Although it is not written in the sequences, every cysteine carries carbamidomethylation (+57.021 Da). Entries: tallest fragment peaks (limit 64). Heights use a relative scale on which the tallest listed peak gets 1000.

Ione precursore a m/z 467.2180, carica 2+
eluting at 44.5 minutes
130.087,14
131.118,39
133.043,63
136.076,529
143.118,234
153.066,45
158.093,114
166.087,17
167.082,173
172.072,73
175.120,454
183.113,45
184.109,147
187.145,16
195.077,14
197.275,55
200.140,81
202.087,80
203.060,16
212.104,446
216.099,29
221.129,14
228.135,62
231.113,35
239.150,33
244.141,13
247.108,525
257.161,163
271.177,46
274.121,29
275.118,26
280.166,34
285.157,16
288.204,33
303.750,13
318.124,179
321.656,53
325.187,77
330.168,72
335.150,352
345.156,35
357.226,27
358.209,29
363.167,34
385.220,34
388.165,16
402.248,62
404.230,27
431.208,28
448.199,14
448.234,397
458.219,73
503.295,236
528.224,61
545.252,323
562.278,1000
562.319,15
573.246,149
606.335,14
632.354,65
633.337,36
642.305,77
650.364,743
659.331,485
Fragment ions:
- 133.043: imm(C(cam))
- 136.076: imm(Y)
- 158.093: y1-NH3
- 175.120: y1
- 184.109: int. PN-CO
- 200.140: int. NL-CO
- 212.104: int. PN
- 228.135: int. NL
- 247.108: a2
- 274.121: int. LC
- 318.124: y2-NH3
- 321.656: y5-NH3²⁺
- 325.187: int. PNL
- 330.168: y5²⁺
- 335.150: y2
- 388.165: int. NLC
- 431.208: y3-NH3
- 448.234: y3
- 545.252: y4-NH3
- 562.278: y4
- 642.305: y5-NH3
- 659.331: y5
Best candidate: [-17.0265]-QYPNLCR (0.99)
Formula: C40H60N12O12S
Theoretical neutral mass: 932.4174 Da
Precursor mass error: +4.3 ppm
Matched intensity: 65%
Cleavages seen: 5 of 6
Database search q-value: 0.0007
Protein: Lactotransferrin (LTF, O77811)
Position in protein: 171-177
Protein's organism: Equus caballus
Observed mass: 932.421 Da
Probably mixed in: GGGIFTNLR (2+), giving b3 172.072, b4 285.157, y2 288.204, y3 402.248, y4 503.295, y5 650.364

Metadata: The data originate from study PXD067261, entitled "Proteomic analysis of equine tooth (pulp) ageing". The sample is from Equus caballus. Experimental condition: material: dental pulp of cheek tooth; extract: guanidine hydrochloride extract. Digestion enzyme: trypsin. Acquisition was done on Q Exactive HF.